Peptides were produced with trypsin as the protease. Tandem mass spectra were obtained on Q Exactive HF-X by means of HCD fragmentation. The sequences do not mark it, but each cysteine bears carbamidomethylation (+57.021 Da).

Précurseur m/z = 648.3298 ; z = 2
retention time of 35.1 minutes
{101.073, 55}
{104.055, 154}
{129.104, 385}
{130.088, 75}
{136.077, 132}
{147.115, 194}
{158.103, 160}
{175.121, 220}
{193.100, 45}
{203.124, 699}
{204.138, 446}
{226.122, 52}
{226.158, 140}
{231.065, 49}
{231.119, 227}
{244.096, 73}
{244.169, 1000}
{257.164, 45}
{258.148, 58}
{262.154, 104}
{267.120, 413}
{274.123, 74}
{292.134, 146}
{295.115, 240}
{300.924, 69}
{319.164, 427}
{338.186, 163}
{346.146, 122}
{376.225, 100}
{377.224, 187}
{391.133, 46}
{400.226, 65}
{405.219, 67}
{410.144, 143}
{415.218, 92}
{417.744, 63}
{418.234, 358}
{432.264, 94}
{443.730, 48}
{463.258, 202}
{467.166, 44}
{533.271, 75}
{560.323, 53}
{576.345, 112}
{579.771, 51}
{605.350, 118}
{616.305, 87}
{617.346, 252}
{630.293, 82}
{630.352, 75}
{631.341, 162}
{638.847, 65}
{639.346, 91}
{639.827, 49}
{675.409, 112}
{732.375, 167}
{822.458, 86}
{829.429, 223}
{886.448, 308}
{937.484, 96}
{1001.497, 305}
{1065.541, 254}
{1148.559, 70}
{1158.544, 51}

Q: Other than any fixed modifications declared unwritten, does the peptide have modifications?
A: Yes, the peptide carries oxidation on M5.

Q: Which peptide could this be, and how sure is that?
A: MVDQM[+15.9949]VLSTQK - very strong

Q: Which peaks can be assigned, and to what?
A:
- imm. Q, 101.073
- imm. M, 104.055
- y1-18, 129.104
- y1-17, 130.088
- y1, 147.115
- a2, 203.124
- b2, 231.119
- y2-18, 257.164
- y2-17, 258.148
- b3, 346.146
- y3, 376.225
- internal-DQM[+15.9949], 391.133
- y4, 463.258
- y9^2, 533.271
- y5, 576.345
- precursor-17^2, 639.827
- y6, 675.409
- y7, 822.458
- y9, 1065.541

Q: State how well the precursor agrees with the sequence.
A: The theoretical m/z is 648.3203, which gives an error of +14.6 ppm.